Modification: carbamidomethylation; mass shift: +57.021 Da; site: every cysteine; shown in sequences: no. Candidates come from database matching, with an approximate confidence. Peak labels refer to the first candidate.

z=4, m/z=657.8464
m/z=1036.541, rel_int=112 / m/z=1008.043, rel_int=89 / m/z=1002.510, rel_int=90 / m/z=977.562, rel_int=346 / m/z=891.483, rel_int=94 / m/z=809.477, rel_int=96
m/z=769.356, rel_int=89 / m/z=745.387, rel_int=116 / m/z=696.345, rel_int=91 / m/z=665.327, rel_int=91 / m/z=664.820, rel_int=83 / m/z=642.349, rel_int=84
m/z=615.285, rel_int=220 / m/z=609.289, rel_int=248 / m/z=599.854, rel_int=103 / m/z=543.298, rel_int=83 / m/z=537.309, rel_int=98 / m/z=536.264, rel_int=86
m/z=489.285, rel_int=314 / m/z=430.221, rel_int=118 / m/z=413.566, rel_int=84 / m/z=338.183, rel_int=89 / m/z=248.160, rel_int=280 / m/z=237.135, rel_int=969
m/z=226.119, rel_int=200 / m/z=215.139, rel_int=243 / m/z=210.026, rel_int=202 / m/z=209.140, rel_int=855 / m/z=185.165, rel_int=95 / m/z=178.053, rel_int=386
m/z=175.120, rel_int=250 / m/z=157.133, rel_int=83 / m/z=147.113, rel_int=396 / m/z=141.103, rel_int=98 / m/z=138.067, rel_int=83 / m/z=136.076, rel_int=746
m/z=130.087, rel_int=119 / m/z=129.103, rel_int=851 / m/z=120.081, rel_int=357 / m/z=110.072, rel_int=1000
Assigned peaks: y1 +K = 147.113 | y2 +T = 248.160 | y7 = 809.477 | y9 +PA = 977.562 | y9²⁺ = 489.285 | y21³⁺ = 745.387 | b2 +HV = 237.135 | b6 = 615.285 | b8 +PG = 769.356 | y1-H2O = 129.103 | y1-NH3 = 130.087 | a2 = 209.140 | internal-TI = 215.139 | internal-LSH = 338.183 | Imm-H = 110.072 | Imm-F = 120.081 | Imm-Y = 136.076
Likeliest peptide: HVSAYGPGLSHGM(ox)VNKPATFTIVTK
Certainty: probable
Also possible: nothing close
Modified residues: oxidation on M13
Elemental formula: C118H186N32O34S
Precursor error: +1.3 ppm
Bonds covered: 8 of 24
Measured neutral mass: 2627.356 Da

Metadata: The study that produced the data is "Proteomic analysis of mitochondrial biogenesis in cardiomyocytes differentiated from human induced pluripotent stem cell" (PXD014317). The study covers Homo sapiens and Mus musculus. Sample conditions: material: iPSC-derived cardiomyocytes; time: day 39 of differentiation; extract: mitochondria-enriched protein extract. The digesting enzyme was trypsin. Instrument used: Q Exactive.